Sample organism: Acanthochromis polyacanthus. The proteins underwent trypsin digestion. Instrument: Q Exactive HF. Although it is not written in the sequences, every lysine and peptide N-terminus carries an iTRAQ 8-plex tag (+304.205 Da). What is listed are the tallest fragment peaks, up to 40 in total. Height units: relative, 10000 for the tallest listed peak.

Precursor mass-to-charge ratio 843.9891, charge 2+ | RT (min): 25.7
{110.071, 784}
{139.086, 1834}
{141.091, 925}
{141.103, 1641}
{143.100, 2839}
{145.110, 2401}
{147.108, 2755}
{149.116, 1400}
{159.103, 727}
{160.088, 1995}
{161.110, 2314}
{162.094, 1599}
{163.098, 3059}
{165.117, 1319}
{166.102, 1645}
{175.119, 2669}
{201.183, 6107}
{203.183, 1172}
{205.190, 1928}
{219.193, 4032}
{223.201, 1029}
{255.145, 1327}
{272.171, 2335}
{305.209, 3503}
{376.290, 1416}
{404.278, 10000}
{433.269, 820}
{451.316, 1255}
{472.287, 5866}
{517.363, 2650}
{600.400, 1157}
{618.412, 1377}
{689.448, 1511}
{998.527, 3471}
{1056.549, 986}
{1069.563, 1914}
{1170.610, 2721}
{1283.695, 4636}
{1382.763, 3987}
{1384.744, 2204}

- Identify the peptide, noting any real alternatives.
  VLTAPQSVDSIPR
Estimated confidence: high, 99%
Next best: none in contention

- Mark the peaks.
  175.119 y1, 272.171 y2, 472.287 y4, 998.527 y9, 1069.563 y10, 1170.610 y11, 1283.695 y12, 404.278 b1, 517.363 b2, 618.412 b3, 689.448 b4, 255.145 y2-NH3, 600.400 b3-H2O